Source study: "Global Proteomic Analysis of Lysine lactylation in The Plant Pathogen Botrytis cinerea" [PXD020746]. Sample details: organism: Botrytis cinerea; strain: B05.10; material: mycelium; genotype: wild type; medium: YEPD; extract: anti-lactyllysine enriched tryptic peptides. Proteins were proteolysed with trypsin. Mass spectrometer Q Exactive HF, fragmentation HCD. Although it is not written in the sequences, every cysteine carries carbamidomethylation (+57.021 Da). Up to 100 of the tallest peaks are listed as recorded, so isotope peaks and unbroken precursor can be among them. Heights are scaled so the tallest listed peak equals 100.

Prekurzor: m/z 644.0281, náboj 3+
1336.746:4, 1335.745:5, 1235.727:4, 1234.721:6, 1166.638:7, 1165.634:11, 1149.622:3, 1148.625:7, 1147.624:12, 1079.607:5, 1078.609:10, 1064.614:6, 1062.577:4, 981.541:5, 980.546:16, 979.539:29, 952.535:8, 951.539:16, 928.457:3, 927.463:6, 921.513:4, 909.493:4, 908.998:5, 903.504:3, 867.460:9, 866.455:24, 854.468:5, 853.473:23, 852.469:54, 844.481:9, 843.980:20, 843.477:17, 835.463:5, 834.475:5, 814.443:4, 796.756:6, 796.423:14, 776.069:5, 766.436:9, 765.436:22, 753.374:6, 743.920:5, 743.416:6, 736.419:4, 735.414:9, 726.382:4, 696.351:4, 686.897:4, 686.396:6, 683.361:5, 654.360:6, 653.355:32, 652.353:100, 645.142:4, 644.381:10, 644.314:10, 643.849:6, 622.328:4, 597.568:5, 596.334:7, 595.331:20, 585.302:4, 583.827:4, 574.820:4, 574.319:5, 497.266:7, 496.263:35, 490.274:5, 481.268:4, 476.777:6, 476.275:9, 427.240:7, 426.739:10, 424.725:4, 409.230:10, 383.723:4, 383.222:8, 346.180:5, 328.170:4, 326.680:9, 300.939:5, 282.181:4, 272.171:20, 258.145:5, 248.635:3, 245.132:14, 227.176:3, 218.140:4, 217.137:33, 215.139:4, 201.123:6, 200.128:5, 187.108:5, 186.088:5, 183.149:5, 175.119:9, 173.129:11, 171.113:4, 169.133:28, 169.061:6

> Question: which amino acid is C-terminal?
R, that is, arginine.

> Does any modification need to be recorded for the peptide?
None.

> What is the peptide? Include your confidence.
LMTVNHGLLVSLGVSHPR 0.99

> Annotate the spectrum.
171.113 -> internal GL, 173.129 -> internal TV-CO, 175.119 -> y_1, 187.108 -> internal VS, 201.123 -> internal TV, 217.137 -> a_2, 218.140 -> a_2+i, 227.176 -> internal LL, 245.132 -> b_2, 248.635 -> y_4²⁺, 258.145 -> internal SLG, 272.171 -> y_2, 326.680 -> y_6²⁺, 328.170 -> b_3-H2O, 346.180 -> b_3, 383.222 -> y_7²⁺, 383.723 -> y_7²⁺+i, 409.230 -> y_3, 424.725 -> b_8-H2O²⁺, 426.739 -> y_8²⁺, 427.240 -> y_8²⁺+i, 476.275 -> y_9²⁺, 476.777 -> y_9²⁺+i, 481.268 -> b_9-H2O²⁺, 490.274 -> b_9²⁺, 496.263 -> y_4, 497.266 -> y_4+i, 574.319 -> b_11-H2O²⁺, 574.820 -> b_11-H2O²⁺+i, 595.331 -> y_5, 596.334 -> y_5+i, 652.353 -> y_6, 653.355 -> y_6+i, 654.360 -> y_6+2i, 686.396 -> y_13²⁺, 686.897 -> y_13²⁺+i, 696.351 -> b_6, 743.416 -> y_14²⁺, 743.920 -> y_14²⁺+i, 753.374 -> b_7, 765.436 -> y_7, 766.436 -> y_7+i, 834.475 -> y_16-H2O²⁺, 843.477 -> y_16²⁺, 843.980 -> y_16²⁺+i, 844.481 -> y_16²⁺+2i, 852.469 -> y_8, 853.473 -> y_8+i, 866.455 -> b_8, 867.460 -> b_8+i, 908.998 -> y_17²⁺, 909.493 -> y_17²⁺+i, 951.539 -> y_9, 952.535 -> y_9+i, 979.539 -> b_9, 980.546 -> b_9+i, 981.541 -> b_9+2i, 1064.614 -> y_10, 1078.609 -> b_10, 1079.607 -> b_10+i, 1147.624 -> b_11-H2O, 1148.625 -> b_11-H2O+i, 1149.622 -> b_11-H2O+2i, 1165.634 -> b_11, 1166.638 -> b_11+i, 1234.721 -> y_12, 1235.727 -> y_12+i, 1335.745 -> b_13, 1336.746 -> b_13+i

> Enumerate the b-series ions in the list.
b2, b3, b6, b7, b8, b9, b10, b11 and b13.

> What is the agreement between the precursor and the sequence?
m/z calculated: 644.0279. Resulting error: +0.3 ppm.

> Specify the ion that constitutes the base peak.
For m/z 652.353, the assignment is y_6: the last 6 residues (GVSHPR), charge 1+.

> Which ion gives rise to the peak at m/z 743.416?
Ion: y_14²⁺. m/z: 743.416. Corresponds to the last 14 residues (NHGLLVSLGVSHPR), charge 2+.